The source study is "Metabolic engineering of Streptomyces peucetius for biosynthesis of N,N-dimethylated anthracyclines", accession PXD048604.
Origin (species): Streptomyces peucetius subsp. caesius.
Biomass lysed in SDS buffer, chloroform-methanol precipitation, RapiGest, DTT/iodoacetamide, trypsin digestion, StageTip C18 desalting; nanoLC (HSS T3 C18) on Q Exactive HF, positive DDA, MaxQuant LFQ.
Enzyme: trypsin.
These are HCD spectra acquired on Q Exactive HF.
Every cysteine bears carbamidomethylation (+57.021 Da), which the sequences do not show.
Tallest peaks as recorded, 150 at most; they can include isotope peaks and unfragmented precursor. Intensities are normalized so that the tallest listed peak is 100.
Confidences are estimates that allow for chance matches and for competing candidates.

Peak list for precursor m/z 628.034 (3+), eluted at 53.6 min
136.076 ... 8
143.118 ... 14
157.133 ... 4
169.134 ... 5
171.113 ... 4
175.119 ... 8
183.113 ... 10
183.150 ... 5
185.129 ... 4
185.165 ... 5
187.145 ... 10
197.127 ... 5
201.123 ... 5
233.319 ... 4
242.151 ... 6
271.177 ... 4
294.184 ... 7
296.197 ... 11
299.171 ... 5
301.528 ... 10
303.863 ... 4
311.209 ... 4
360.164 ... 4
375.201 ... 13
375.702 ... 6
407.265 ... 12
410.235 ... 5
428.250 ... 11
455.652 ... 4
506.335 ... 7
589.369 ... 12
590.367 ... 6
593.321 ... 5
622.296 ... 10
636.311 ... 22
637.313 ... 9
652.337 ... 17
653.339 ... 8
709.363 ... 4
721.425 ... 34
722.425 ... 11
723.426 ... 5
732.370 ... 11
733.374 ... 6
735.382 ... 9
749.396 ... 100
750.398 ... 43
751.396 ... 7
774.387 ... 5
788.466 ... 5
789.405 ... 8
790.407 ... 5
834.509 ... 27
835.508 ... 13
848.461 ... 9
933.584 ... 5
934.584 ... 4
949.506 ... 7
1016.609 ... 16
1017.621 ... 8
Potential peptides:
1) KLGEPPVIVTVPGSGYRI, probable
Elemental formula: C87H144N22O24 | Calculated mass: 1881.0724 Da | Bond coverage: 7 of 17 | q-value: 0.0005 | Source protein: Response regulator transcription factor (OGH68_27980, A0ABY6IFG8) | Measured neutral mass: 1881.080 Da | Residues the ladder does not order: K1-E4, P5-V7, G13-I18
What each peak is: 136.076 Imm-Y, 143.118 internal LG-CO, 169.134 internal PV-CO, 171.113 internal LG, 183.113 internal VT-H2O, 197.127 internal PV, 201.123 internal VT, 271.177 y2-NH3+, 294.184 internal PPV, 375.201 y7++, 375.702 y7++ isotope, 407.265 internal PPVI, 410.235 b4-H2O+, 428.250 b4+, 506.335 internal PPVIV, 652.337 y6+, 653.339 y6+ isotope, 721.425 b7+, 722.425 b7+ isotope, 723.426 b7+ 2nd isotope, 732.370 y7-NH3+, 733.374 y7-NH3+ isotope, 749.396 y7+, 750.398 y7+ isotope, 751.396 y7+ 2nd isotope, 834.509 b8+, 835.508 b8+ isotope, 848.461 y8+, 933.584 b9+, 934.584 b9+ isotope, 949.506 y9+, 1016.609 b10-H2O+, 1017.621 b10-H2O+ isotope